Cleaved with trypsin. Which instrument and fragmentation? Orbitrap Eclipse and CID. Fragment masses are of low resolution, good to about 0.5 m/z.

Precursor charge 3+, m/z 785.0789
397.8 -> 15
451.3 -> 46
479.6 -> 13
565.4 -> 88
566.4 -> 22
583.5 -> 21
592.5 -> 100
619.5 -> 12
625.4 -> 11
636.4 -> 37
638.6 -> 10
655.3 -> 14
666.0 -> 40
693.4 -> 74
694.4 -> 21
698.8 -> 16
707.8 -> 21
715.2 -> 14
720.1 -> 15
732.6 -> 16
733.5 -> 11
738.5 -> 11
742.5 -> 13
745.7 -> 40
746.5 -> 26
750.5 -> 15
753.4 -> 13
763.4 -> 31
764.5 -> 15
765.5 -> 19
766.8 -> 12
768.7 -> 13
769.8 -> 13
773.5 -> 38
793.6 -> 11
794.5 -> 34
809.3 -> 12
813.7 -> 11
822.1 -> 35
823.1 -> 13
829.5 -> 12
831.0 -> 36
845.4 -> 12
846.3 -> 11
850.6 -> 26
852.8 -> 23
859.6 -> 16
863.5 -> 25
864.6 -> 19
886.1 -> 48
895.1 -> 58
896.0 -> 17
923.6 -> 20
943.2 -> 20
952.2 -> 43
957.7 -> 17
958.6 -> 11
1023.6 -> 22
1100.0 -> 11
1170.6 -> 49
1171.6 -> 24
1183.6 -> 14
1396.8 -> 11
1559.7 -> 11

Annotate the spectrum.
397.8 [y5 2+], 451.3 [y1], 479.6 [y6 2+], 565.4 [y2], 566.4 [y2 isotope], 592.5 [y8 2+], 625.4 [b11-H2O 2+], 636.4 [y3], 666.0 [y9 2+], 693.4 [y4], 694.4 [y4 isotope], 698.8 [b12 2+], 745.7 [y10 2+], 750.5 [b7], 794.5 [y5], 822.1 [b14-H2O 2+], 831.0 [b14 2+], 845.4 [b8-H2O], 850.6 [b15-H2O 2+], 852.8 [y12 2+], 859.6 [b15 2+], 863.5 [b8], 886.1 [b16-H2O 2+], 895.1 [b16 2+], 943.2 [b17-H2O 2+], 952.2 [b17 2+], 957.7 [y6], 958.6 [y6 isotope], 1023.6 [b9], 1170.6 [b10], 1171.6 [b10 isotope], 1183.6 [y8], 1396.8 [b12], 1559.7 [b13]

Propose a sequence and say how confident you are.
ITHSPLTIC(cam)FPEYTGANK(tmtpro) (confidence 0.99)

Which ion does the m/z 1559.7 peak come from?
The peak at m/z 1559.7 is the ion b13, which here means the first 13 residues (ITHSPLTICFPEY), charge 1+.

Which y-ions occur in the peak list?
y1, y2, y3, y4, y5, y6, y8, y9, y10 and y12.

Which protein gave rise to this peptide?
Guanine nucleotide-binding protein G(i) subunit alpha-2 (GNAI2, P04899), residues 279 to 296.